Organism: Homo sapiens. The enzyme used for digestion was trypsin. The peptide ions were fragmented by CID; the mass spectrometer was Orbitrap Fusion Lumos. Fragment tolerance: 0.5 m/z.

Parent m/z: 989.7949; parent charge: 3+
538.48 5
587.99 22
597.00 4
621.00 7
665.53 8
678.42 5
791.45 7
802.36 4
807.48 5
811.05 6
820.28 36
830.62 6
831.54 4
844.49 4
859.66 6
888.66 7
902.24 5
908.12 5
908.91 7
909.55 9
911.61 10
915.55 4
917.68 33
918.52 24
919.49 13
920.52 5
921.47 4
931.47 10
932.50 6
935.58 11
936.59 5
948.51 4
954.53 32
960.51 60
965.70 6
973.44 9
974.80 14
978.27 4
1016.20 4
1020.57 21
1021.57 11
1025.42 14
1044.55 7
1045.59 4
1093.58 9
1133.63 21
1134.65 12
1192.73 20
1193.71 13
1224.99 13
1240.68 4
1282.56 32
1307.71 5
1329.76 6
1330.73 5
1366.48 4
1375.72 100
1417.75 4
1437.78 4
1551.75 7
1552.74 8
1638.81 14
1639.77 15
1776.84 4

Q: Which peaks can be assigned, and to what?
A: 791.45 [y6]; 919.49 [y7 +Q]; 1020.57 [y8 +T]; 1133.63 [y9 +L]; 1329.76 [y11 +PV]; 665.53 [y11^2]; 888.66 [y15^2]; 678.42 [b4]; 807.48 [b5 +E]; 935.58 [b6 +Q]; 1093.58 [b8 +GT]; 1192.73 [b9 +V]; 1307.71 [b10 +D]; 1551.75 [b12 +ED]; 1638.81 [b13 +S]; 820.28 [b13^2]; 974.80 [b16^2 +PVL]; 1025.42 [b17^2 +T]; 1224.99 [b20^2 +QDR]; 1282.56 [b21^2 +D]; 811.05 [b13-H2O^2]; 859.66 [b14-H2O^2]; 965.70 [b16-H2O^2]; 1016.20 [b17-H2O^2]; 917.68 [b15^2 or b6-H2O]; 920.52 [y7 M+1]; 936.59 [b6 M+1]; 1021.57 [y8 M+1]; 1134.65 [y9 M+1]; 1193.71 [b9 M+1]; 1330.73 [y11 M+1]; 1552.74 [b12 M+1]; 1639.77 [b13 M+1]

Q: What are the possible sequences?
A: [+229.1629]-AVYDEQGTVDEDSPVLTQDRDWEA (secure)

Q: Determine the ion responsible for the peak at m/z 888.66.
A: m/z 888.66 is assigned as y15^2, that is, the last 15 residues (DEDSPVLTQDRDWEA), charge 2+.

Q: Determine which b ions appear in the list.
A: b4, b5, b6, b8, b9, b10, b12, b13, b16, b17, b20 and b21.

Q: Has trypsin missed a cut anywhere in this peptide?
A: It contains 1, located after R20.

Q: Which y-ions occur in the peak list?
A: y6, y7, y8, y9, y11 and y15.